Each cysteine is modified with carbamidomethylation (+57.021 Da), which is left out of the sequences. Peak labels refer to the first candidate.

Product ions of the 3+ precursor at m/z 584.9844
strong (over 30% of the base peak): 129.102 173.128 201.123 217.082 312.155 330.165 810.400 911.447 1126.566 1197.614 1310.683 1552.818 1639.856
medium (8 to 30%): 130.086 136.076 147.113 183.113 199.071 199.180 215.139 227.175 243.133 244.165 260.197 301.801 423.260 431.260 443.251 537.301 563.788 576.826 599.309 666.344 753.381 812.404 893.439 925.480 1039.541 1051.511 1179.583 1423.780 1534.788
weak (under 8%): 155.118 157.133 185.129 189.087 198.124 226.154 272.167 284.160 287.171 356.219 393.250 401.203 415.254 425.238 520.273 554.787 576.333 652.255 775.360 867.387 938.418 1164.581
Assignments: 147.113: y1 +K, 260.197: y2 +L, 423.260: y3 +Y, 537.301: y4 +N, 666.344: y5 +E, 753.381: y6 +S, 810.400: y7 +G, 911.447: y8 +T, 1039.541: y9 +K, 520.273: y9^2, 1126.566: y10 +S, 563.788: y10^2, 1197.614: y11 +A, 599.309: y11^2, 1310.683: y12 +I, 1423.780: y13 +L, 1552.818: y14 +E, 1639.856: y15 +S, 201.123: b2 +LS, 330.165: b3 +E, 443.251: b4 +L, 129.102: y1-H2O, 130.086: y1-NH3, 893.439: y8-H2O, 554.787: y10-H2O^2, 183.113: b2-H2O, 312.155: b3-H2O, 425.238: b4-H2O, 173.128: a2, 415.254: a4, 157.133: IA-CO internal, 185.129: IA internal, 189.087: SE-CO internal, 199.071: SE-H2O internal, 199.180: LI-CO internal, 215.139: EL-CO internal, 217.082: SE internal, 227.175: LI internal, 243.133: EL internal, 287.171: ASK internal, 356.219: ELI internal, 136.076: imm(Y)
Assignment: LSELIASKTGSENYLK - 99%
Modifications: none | Elemental formula: C77H129N19O27 | Bonds covered: 15 of 15 | Source protein: Alpha-1,4 glucan phosphorylase (SMACR_09126, A0A8S8ZGG3) | Protein's organism: Sordaria macrospora

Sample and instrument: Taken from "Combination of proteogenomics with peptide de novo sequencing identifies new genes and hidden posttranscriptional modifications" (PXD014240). The origin of the sample is Sordaria macrospora. Experimental condition: strain: R19027 (wild type); genotype: wild type; genome: PRJNA391581; material: mycelium; time: 7 days; medium: BMM liquid medium; method: trypsin digestion, pH 8. Digestion was done with trypsin.